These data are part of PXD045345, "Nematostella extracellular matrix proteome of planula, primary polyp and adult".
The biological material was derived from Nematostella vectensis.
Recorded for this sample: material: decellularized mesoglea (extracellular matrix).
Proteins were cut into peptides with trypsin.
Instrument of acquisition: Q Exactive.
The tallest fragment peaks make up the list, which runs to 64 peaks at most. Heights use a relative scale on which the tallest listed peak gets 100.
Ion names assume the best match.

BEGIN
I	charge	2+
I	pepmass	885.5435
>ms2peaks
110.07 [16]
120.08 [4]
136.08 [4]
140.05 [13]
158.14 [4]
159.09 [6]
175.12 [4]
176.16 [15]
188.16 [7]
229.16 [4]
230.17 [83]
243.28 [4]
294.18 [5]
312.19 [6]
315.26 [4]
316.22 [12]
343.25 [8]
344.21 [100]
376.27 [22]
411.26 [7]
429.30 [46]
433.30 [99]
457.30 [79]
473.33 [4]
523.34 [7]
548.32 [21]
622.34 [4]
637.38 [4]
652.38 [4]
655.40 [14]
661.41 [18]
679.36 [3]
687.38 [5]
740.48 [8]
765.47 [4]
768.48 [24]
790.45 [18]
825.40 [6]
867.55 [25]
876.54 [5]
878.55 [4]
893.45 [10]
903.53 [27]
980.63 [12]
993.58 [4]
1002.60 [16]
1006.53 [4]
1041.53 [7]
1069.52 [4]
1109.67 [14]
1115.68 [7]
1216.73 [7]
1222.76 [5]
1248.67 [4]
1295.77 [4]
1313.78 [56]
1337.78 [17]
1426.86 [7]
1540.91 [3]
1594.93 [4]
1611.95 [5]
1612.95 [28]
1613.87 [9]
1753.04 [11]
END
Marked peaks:
376.27 → y1 +K[TMT6plex]
433.30 → y2 +G
548.32 → y3 +D
661.41 → y4 +I
790.45 → y5 +E
903.53 → y6 +L
1002.60 → y7 +V
1115.68 → y8 +L
1216.73 → y9 +T
1313.78 → y10 +P
1426.86 → y11 +L
344.21 → b1 +[TMT6plex]-N
457.30 → b2 +L
655.40 → b4 +PT
768.48 → b5 +L
867.55 → b6 +V
980.63 → b7 +L
1109.67 → b8 +E
1222.76 → b9 +I
1337.78 → b10 +D
1295.77 → y10-H2O
637.38 → b4-H2O
316.22 → a1
429.30 → a2
740.48 → a5
876.54 → precursor-H2O²⁺
294.18 → internal LPT-H2O
312.19 → internal LPT
411.26 → internal PTLV
230.17 → whole tag
ID: [TMT6plex]-NLPTLVLEIDGK[TMT6plex]
Assignment confidence: 0.99
Elemental formula: C75[13C]8H142N16[15N]2O23
Theoretical neutral mass: 1769.0704 Da
Precursor mass error: +1.1 ppm
Explained intensity: 77%
Backbone bonds with an ion: 11 of 11
Protein: GST C-terminal domain-containing protein (NEMVEDRAFT_v1g247826, A7SWL2)
Location: 66-77
Taxon: Nematostella vectensis
Observed mass: 1769.072 Da